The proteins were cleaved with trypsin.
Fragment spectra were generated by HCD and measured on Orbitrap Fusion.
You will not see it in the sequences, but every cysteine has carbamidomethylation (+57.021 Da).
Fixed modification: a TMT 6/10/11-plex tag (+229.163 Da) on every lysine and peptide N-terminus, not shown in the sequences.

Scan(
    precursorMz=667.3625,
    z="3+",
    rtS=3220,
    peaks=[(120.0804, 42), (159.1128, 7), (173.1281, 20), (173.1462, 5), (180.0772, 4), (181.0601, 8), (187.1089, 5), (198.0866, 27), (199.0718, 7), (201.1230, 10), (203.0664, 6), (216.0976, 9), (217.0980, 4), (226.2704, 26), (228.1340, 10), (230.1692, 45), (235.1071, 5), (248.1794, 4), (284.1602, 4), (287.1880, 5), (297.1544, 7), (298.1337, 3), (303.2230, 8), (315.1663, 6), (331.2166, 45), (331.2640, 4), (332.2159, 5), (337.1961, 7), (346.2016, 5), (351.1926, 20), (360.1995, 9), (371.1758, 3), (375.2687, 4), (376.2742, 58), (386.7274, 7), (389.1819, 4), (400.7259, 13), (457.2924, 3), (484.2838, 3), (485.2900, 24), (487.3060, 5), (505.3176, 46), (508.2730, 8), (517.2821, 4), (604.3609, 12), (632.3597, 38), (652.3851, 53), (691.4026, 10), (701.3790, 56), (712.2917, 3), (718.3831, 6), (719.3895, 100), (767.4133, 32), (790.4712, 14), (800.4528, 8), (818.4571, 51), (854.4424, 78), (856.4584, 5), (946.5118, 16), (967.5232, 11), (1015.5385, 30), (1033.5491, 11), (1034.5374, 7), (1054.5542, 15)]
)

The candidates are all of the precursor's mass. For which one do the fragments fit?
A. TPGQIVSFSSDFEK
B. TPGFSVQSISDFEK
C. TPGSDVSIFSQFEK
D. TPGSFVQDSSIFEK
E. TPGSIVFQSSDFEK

The answer is B, TPGFSVQSISDFEK.

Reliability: secure, 99%
Assignments: y1+ = 376.2742; y2+ = 505.3176; y3+ = 652.3851; y4+ = 767.4133; y5+ = 854.4424; y6+ = 967.5232; y7+ = 1054.5542; b1+ = 331.2166; b3+ = 485.2900; b4+ = 632.3597; b5+ = 719.3895; b6+ = 818.4571; b7+ = 946.5118; b8+ = 1033.5491; y2-H2O+ = 487.3060; b5-H2O+ = 701.3790; b6-H2O+ = 800.4528; b8-H2O+ = 1015.5385; a1+ = 303.2230; a3+ = 457.2924; a4+ = 604.3609; internal SV-CO = 159.1128; internal SI-CO = 173.1281; internal SV = 187.1089; internal QS-H2O = 198.0866; internal SI = 201.1230; internal SD = 203.0664; internal QS = 216.0976; internal FS-H2O = 217.0980; internal VQ = 228.1340; internal FS = 235.1071; internal SVQ-H2O = 297.1544; internal SVQ = 315.1663; internal PGFS = 389.1819; imm(F) = 120.0804; intact tag = 230.1692